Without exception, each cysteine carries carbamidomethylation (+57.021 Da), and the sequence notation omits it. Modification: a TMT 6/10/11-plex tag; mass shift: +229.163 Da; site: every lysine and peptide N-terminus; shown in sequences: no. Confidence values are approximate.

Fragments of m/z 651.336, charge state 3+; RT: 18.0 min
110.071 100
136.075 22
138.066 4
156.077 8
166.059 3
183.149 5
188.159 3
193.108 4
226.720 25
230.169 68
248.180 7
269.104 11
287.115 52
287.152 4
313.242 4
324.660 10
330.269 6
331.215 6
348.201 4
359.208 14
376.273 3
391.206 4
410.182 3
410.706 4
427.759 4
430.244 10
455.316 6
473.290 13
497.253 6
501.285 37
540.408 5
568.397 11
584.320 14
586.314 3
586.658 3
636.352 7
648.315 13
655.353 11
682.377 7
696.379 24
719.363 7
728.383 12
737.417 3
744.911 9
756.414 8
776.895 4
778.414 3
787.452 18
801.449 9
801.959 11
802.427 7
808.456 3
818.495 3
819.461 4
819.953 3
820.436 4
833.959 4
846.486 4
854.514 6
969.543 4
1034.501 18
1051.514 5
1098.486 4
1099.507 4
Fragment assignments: 287.12 is y_2, 497.25 is y_4, 854.51 is y_5, 427.76 is y_5(2+), 969.54 is y_6, 359.21 is b_1, 430.24 is b_2, 501.29 is b_3, 648.32 is b_4, 719.36 is b_5, 820.44 is b_6, 1098.49 is b_8, 728.38 is b_9(2+), 776.90 is b_10(2+), 269.10 is y_2-H2O, 584.32 is b_4-CH4SO, 655.35 is b_5-CH4SO, 756.41 is b_6-CH4SO, 802.43 is b_6-H2O, 1034.50 is b_8-CH4SO, 331.22 is a_1, 473.29 is a_3, 348.20 is internal-PIH, 455.32 is internal-KP, 568.40 is internal-KPI, 636.35 is internal-YDK, 110.07 is H immonium, 136.08 is Y immonium, 230.17 is whole tag, 1099.51 is b_8 13C
Best hit: EAAM[+15.9949]ATYDKPIHM
ID confidence: 99%
Modifications: oxidation on M4
Chemical formula: C80[13C]8H140N18[15N]2O25S2
Theoretical neutral mass: 1950.9949 Da
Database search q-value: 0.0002
Stretches of unproven order: H12-M13

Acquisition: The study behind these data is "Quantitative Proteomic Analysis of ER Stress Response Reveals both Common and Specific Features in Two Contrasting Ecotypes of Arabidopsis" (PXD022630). Sample: Arabidopsis thaliana. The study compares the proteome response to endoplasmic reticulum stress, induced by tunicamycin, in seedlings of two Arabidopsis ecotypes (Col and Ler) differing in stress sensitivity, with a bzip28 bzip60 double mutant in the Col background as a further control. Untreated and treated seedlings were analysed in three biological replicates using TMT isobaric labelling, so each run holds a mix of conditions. Experimental condition: material: whole seedlings. Digest: trypsin. The measurements used Q Exactive as the mass spectrometer and HCD for fragmentation.